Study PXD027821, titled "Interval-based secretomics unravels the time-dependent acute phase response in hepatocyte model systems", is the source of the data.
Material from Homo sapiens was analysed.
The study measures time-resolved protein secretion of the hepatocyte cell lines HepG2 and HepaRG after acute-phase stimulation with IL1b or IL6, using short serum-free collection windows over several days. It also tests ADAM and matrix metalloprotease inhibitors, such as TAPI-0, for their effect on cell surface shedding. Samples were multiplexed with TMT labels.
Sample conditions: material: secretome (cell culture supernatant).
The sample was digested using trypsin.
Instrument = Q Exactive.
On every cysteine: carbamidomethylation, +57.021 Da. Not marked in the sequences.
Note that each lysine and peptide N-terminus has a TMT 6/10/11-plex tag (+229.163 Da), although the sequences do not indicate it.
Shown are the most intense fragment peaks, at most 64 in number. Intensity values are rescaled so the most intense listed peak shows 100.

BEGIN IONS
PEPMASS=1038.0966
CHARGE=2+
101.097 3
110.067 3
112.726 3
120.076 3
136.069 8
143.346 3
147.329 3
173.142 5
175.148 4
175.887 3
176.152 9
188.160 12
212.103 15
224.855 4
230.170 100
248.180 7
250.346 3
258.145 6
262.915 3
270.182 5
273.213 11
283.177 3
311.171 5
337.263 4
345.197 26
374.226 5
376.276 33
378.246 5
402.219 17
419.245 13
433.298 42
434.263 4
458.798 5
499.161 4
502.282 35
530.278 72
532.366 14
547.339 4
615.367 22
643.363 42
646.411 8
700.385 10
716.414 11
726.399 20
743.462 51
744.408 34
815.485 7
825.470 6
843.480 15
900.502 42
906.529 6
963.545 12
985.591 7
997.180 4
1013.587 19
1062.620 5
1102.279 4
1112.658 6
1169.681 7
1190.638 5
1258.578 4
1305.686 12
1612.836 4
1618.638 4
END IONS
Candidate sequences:
1) DGQLTVGLVGYPNVGK (confidence 99%)
Monoisotopic mass: 2074.1828 Da | Precursor error: -2.0 ppm | Bonds covered: 15 of 15 | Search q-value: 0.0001 | From protein: Large subunit GTPase 1 homolog (LSG1, Q9H089) | Residues: 384-399 | Organism: Homo sapiens | Neutral mass: 2074.179 Da
Ion assignments: int PN (212.103); intact tag (230.170); int TVG (258.145); int VGL (270.182); int PNV (311.171); b1 (345.197); a2 (374.226); y1 (376.276); b2 (402.219); y2 (433.298); a3 (502.282); b3 (530.278); y3 (532.366); a4 (615.367); b4 (643.363); y4 (646.411); a5 (716.414); b5-H2O (726.399); y5 (743.462); b5 (744.408); a6 (815.485); b6-H2O (825.470); b6 (843.480); b7 (900.502); y6 (906.529); y7 (963.545); a8 (985.591); b8 (1013.587); y8 (1062.620); b9 (1112.658); b10 (1169.681)